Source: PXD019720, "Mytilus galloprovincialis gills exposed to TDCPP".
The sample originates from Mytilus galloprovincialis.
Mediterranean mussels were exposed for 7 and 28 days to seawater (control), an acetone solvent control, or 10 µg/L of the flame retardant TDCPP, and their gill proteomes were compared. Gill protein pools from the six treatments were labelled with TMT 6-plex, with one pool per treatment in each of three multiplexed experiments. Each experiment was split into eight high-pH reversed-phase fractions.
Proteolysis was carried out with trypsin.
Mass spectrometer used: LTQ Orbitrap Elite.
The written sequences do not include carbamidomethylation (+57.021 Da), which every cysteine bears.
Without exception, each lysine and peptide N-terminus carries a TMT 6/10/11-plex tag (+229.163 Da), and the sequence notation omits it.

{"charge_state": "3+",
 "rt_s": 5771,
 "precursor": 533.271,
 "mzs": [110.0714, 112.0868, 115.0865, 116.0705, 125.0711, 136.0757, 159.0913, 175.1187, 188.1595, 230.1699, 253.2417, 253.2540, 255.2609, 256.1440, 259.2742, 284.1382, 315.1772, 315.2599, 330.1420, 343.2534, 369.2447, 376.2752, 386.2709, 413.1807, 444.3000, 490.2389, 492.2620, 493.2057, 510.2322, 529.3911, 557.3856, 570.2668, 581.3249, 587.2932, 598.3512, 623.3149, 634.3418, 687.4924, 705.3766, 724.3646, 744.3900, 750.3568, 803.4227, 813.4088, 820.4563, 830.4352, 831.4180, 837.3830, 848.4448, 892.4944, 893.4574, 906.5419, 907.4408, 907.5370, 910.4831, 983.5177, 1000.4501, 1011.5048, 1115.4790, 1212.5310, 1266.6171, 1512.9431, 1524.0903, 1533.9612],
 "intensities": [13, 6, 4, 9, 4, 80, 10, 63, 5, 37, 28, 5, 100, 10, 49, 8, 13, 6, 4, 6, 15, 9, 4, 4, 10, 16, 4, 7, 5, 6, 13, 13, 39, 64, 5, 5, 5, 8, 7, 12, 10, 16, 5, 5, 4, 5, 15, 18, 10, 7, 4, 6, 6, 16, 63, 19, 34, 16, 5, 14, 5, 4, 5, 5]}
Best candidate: RPDYSYPWER
Confidence in the match: secure, 99%
Other contenders: n/a
Chemical formula: C71[13C]4H105N18[15N]O20
Backbone bonds with an ion: 8 of 9
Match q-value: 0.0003
Neutral mass: 1596.791 Da
What each peak is: imm. R-NH3 (112.09) | imm. Y (136.08) | imm. W (159.09) | y1 (175.12) | tag ion (230.17) | int(PW-CO) (256.14) | int(PW) (284.14) | b1 (386.27) | int(PWE) (413.18) | y3 (490.24) | y4-NH3 (570.27) | b3-NH3 (581.32) | y4 (587.29) | b3 (598.35) | b4-NH3 (744.39) | y5 (750.36) | a5 (820.46) | b5-H2O (830.44) | b5-NH3 (831.42) | y6 (837.38) | b5 (848.44) | a6 (983.52) | y7 (1000.45) | b6 (1011.50) | y8 (1115.48) | y9 (1212.53)